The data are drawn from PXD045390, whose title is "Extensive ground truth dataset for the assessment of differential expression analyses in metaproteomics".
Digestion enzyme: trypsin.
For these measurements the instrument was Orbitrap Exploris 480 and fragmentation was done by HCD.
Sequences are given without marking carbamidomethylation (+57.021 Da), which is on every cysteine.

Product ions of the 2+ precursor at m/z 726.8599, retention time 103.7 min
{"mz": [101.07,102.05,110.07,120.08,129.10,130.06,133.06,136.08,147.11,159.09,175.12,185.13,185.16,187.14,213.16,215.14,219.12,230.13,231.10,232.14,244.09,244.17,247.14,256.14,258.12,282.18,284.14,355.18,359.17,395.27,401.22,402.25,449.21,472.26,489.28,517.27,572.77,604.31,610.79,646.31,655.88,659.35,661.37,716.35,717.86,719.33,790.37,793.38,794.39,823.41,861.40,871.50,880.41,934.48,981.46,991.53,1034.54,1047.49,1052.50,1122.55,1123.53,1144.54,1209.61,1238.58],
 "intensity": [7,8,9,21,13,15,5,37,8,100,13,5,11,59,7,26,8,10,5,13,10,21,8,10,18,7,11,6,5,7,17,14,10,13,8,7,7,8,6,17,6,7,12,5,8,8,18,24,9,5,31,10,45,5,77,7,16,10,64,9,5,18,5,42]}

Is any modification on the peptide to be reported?
The answer is no.

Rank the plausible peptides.
1. TLWATSFEDAVGR (99%)

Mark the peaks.
159.09 is imm W, 981.46 is y9, 1052.50 is y10, 187.14 is a2, 880.41 is y8, 1238.58 is y11, 215.14 is b2, 793.38 is y7, 120.08 is imm F, 258.12 is WA internal, 401.22 is b3, 646.31 is y6, 402.25 is y4, 175.12 is y1, 472.26 is b4, 232.14 is y2, 230.13 is WA-CO internal, 102.05 is imm E, 717.86 is precursor-H2O²⁺, 517.27 is y5, 610.79 is y11-H2O²⁺, 359.17 is WAT internal
Likely co-fragmented peptide: LVPHDVPIYPWAADDSLNR, charge 3, m/z 726.71; its peaks: 213.16 is b2, 489.28 is y4, 604.31 is y5, 661.37 is b6, 719.33 is y6, 790.37 is y7, 861.40 is y8, 871.50 is b8, 1047.49 is y9, 1144.54 is y10